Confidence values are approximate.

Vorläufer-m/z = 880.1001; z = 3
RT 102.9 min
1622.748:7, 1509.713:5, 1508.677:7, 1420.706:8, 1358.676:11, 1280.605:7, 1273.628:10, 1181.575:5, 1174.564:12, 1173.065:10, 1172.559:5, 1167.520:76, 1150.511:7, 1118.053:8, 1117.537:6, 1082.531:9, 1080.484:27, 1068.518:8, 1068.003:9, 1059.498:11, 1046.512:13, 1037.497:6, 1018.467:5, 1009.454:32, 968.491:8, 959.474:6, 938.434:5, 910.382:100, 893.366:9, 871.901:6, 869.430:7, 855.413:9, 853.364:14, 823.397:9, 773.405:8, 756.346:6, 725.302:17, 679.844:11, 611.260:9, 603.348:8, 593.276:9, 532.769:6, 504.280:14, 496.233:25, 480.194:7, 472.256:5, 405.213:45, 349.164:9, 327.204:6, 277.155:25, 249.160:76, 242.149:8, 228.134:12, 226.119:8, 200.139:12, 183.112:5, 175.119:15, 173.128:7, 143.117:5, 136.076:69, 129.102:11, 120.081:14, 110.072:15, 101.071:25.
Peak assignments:
175.119 y1
349.164 y2
496.233 y3
611.260 y4
725.302 y5
853.364 y6
910.382 y7
1009.454 y8
1080.484 y9
1167.520 y10
1280.605 y11
1508.677 y13
1622.748 y14
1018.467 y17^2+
1068.003 y18^2+
1117.537 y19^2+
1181.575 y20^2+
277.155 b2
405.213 b3
504.280 b4
603.348 b5
1358.676 b11
679.844 b11^2+
893.366 y7-17
1150.511 y10-17
1059.498 y18-17^2+
1172.559 y20-18^2+
1173.065 y20-17^2+
249.160 a2
200.139 internal QV-28
228.134 internal QV
242.149 internal IQ
327.204 internal QVV
480.194 internal HNNN
101.071 imm Q
110.072 imm H
120.081 imm F
136.076 imm Y
Top hit: YIQVVYLHNNNISAVGQNDFC[Propionamide]R - 90%
Calculated monoisotopic mass: 2637.2758 Da | Mass error: +1.0 ppm | Source protein: Decorin (Dcn, P28654) | Protein positions: 288-309 | Organism: Mus musculus | Observed mass: 2637.278 Da

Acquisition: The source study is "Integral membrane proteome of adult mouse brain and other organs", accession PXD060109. Biological source: Mus musculus. Sample details: genotype: wild type; material: bladder; extract: integral membrane fraction (carbonate-extracted); time: adult. Enzymatic digestion was performed using trypsin.